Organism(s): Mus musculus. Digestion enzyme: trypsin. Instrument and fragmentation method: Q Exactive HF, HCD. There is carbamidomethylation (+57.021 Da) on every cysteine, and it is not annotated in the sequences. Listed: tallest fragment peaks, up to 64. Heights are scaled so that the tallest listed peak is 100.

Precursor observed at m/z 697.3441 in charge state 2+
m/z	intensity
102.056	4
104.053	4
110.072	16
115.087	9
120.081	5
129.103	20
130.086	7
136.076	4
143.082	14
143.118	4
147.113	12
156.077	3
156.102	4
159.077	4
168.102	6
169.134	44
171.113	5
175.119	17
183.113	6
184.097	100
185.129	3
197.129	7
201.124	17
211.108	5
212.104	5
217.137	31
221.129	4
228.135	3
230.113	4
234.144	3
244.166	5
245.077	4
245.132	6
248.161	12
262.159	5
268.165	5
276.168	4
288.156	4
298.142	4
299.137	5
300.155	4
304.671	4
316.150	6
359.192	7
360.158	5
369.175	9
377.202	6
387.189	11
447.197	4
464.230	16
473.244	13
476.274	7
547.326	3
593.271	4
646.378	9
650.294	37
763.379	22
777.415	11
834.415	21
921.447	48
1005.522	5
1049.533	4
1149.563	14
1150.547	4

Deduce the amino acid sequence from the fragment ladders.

The precursor at m/z 697.3441, charge 2+, has a neutral mass of 1392.674 Da.

y series read C-terminus first; origin at water plus a proton (19.018):
y1 175.119: +156.101 = R
y2 276.168: +101.049 = T
y4 464.230: +188.062 = maybe G + M, or S + T; order not shown
y5 593.271: +129.041 = E
y6 650.294: +57.023 = G
y7 763.379: +113.085 = L/I
y8 834.415: +71.036 = A
y9 921.447: +87.032 = S
y(n) 1149.563: +228.116 = maybe D + L/I, or E + V; order not shown
Interval from the last y ion to the full peptide (MH+): 244.12 = maybe F + P, or L/I + M; order not shown

Start at 1.007 (a proton) and follow the b series from the N-terminus:
b2 245.132: +244.125 = maybe F + P, or L/I + M; order not shown
b(n) 473.244: +228.112 = maybe D + L/I, or E + V, or M + P; order not shown

So far the sequence reads [244.125][228.112]SALGE[188.062]TR, with masses in place of the unread parts. Mass does not tell L from I, so L stands for either.

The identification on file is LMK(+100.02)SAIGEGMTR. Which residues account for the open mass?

244.125: LM, 244.125 by calculation
228.112: K(+100.02), 228.111 by calculation
188.062: GM, 188.062 by calculation
The peptide's calculated mass is 1392.674 Da.

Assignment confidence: near certain
Peak annotations: 102.056: immonium E, 104.053: immonium M, 175.119: y1, 217.137: a2, 245.132: b2, 276.168: y2, 300.155: IGE internal, 369.175: K(+100.02)SA-H2O internal, 387.189: K(+100.02)SA internal, 464.230: y4, 473.244: b3, 593.271: y5, 650.294: y6, 763.379: y7, 834.415: y8, 921.447: y9, 1149.563: y10